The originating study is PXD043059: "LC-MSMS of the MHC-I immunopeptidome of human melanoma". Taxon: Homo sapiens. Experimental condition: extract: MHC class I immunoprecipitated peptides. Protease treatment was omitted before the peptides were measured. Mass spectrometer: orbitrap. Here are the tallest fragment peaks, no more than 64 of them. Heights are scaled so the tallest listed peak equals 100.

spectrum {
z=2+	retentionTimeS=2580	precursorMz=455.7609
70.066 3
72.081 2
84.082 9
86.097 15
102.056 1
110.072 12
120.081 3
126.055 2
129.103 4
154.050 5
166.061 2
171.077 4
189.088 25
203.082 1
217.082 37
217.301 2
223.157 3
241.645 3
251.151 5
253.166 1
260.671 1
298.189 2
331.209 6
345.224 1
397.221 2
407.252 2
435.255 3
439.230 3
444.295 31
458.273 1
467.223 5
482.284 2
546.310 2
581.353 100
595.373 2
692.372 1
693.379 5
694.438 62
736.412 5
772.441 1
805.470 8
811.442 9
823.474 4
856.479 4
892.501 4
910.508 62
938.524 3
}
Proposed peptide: SELHLRGV
Probability correct: 99%
Other candidates: none
Molecular formula: C39H67N13O12 | Theoretical neutral mass: 909.5032 Da | Precursor mass error: +4.4 ppm | Intensity explained: 83% | Bond coverage: 7 of 7 | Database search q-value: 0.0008 | Protein: SHC-transforming protein 2 (SHC2, P98077)
Peak labels:
y5 581.353
y6 694.438
precursor 910.508
b2 217.082
y4 444.295
a2 189.088
imm(L/I) 86.097
imm(H) 110.072
y7-18 805.470
y3 331.209
internal LH 251.151
b6 736.412
b4 467.223
y7 823.474
a4 439.230
internal LH-28 223.157
imm(V) 72.081
b7(2+) 397.221
internal HLR 407.252
imm(E) 102.056